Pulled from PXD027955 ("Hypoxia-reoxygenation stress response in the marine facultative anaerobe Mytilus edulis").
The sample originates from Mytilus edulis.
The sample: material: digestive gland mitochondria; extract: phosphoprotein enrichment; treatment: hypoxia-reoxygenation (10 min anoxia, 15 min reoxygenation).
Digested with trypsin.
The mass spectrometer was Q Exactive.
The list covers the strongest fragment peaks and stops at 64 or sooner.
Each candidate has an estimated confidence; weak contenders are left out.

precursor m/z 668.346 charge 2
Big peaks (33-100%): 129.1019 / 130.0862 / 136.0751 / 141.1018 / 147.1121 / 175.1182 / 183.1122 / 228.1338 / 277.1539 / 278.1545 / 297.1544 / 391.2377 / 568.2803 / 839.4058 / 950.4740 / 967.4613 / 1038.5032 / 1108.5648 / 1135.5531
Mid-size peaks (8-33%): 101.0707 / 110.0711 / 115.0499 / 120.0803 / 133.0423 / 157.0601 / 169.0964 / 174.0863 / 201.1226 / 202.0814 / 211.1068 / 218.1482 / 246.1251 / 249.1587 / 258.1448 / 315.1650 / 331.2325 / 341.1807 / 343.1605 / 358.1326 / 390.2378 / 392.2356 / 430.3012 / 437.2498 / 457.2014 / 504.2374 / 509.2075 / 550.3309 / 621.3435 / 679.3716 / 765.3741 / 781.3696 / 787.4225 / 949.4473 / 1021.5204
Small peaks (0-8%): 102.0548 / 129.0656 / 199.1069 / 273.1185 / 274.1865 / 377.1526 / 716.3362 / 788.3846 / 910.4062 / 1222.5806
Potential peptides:
#1 INSAYNNEVLAK: 99%
Calculated monoisotopic mass: 1334.6830 Da | Intensity explained: 35% | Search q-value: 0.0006 | From protein: ADAM10 (MEDL_12930, A0A8S3QYU6) | Protein positions: 287-298 | Species: Mytilus edulis | Observed mass: 1334.677 Da | Stretches of unproven order: I1-N2, A4-Y5, N6-E8
Peak assignments: 102.0548 (immonium E), 129.1019 (y1-H2O+), 130.0862 (y1-NH3+), 136.0751 (immonium Y), 147.1121 (y1+), 201.1226 (y2-NH3+), 211.1068 (b2-NH3+), 218.1482 (y2+), 228.1338 (b2+), 273.1185 (internal NSA), 297.1544 (b3-H2O+), 315.1650 (b3+), 331.2325 (y3+), 343.1605 (internal NEV), 358.1326 (internal NNE), 430.3012 (y4+), 457.2014 (internal NNEV), 787.4225 (y7+), 1021.5204 (y9+), 1108.5648 (y10+)